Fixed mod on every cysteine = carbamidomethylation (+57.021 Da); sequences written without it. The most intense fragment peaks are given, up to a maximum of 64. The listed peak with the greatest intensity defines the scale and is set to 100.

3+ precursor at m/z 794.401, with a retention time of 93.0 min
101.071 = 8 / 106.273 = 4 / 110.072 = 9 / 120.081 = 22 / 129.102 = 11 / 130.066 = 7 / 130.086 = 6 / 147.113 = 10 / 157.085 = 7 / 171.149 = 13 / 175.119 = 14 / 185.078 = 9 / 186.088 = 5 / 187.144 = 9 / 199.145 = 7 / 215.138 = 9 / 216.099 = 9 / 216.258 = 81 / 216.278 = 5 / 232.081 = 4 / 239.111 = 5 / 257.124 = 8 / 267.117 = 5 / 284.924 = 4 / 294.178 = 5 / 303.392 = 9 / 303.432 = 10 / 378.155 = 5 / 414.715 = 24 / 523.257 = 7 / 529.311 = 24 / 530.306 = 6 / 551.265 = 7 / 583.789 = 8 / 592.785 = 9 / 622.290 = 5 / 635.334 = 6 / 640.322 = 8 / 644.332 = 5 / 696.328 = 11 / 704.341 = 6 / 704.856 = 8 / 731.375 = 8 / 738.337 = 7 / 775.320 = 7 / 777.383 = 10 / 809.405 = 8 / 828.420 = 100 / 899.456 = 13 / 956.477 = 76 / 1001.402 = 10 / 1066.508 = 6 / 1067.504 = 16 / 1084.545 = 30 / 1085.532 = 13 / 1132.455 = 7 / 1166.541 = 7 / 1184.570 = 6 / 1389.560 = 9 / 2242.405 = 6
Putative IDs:
* LGDQHADKAFTIQGAPSDSGPLR 99%
Formula: C102H161N31O35 | Calculated monoisotopic mass: 2380.1771 Da | Organism: Homo sapiens | Neutral mass: 2380.181 Da
Fragment ions: imm. Q (101.07), imm. H (110.07), imm. F (120.08), y(1) (175.12), internal-QG (186.09), internal-TI-28 (187.14), internal-TI (215.14), internal-QGA (257.12), y(8)^2 (414.72), y(5) (529.31), b(5) (551.27), b(11)-18^2 (583.79), b(11)^2 (592.79), b(6) (622.29), b(12)-18^2 (640.32), y(6) (644.33), b(13)-18^2 (704.34), b(13)-17^2 (704.86), y(7) (731.38), b(15)^2 (777.38), y(8) (828.42), y(9) (899.46), y(10) (956.48), b(10)-17 (1066.51), y(11)-17 (1067.50), y(11) (1084.55), b(11)-18 (1166.54), b(11) (1184.57)

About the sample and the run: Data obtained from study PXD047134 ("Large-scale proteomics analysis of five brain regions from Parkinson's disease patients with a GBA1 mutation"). The sample was prepared from Homo sapiens. Sample conditions: material: brain tissue; clinical group: idiopathic Parkinson's disease. Digestion enzyme: trypsin. Run on Q Exactive HF, fragmented with HCD.